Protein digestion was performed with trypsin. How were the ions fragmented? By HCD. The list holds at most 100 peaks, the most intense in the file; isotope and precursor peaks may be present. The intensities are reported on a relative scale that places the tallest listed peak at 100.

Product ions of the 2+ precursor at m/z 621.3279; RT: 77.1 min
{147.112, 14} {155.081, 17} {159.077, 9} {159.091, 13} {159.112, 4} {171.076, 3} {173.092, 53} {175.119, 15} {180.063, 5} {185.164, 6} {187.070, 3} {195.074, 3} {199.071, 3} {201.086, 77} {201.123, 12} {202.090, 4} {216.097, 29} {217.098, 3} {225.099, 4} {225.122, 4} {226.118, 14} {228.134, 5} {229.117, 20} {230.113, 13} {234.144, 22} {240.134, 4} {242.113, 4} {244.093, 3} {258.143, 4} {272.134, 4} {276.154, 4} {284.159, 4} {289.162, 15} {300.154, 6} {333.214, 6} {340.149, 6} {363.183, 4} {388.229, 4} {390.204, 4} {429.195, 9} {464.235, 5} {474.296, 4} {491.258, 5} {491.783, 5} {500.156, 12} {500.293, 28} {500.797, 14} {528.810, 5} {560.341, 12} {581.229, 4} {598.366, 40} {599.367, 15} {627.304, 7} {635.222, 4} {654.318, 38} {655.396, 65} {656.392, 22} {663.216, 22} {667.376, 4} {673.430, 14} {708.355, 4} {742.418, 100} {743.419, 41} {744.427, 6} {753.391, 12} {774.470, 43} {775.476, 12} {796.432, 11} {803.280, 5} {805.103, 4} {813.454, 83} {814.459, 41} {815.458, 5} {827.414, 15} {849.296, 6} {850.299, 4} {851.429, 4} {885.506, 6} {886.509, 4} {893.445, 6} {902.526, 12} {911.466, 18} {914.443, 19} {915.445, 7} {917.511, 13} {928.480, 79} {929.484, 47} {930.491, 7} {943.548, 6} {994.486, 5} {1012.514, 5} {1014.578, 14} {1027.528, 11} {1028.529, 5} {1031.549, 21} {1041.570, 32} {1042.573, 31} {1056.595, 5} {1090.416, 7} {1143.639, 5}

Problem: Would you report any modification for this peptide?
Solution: None to report.

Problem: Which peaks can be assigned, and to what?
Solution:
175.119	y1 +R
289.162	y2 +N
388.229	y3 +V
598.366	y5 +PL
742.418	y7 +SG
813.454	y8 +A
928.480	y9 +D
1041.570	y10 +L
201.086	b2 +AE
429.195	b4 +LD
272.134	y2-NH3
796.432	y8-NH3
911.466	y9-NH3
173.092	a2
155.081	internal-GP
159.077	internal-AS
187.070	internal-DA
201.123	internal-LD-CO
229.117	internal-LD
242.113	internal-SGP
300.154	internal-LDA
202.090	b2 13C
599.367	y5 13C
743.419	y7 13C
744.427	y7 13C2
814.459	y8 13C
815.458	y8 13C2
929.484	y9 13C
930.491	y9 13C2
1042.573	y10 13C

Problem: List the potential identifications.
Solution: AELDASGPLVNR - 0.99
Further peaks fit a co-eluting peptide: TNLSSLYTSEK [z=2] - y1 147.112, b2 216.097, y2 276.154, y4 464.235, y7 827.414, y8 914.443, y9 1027.528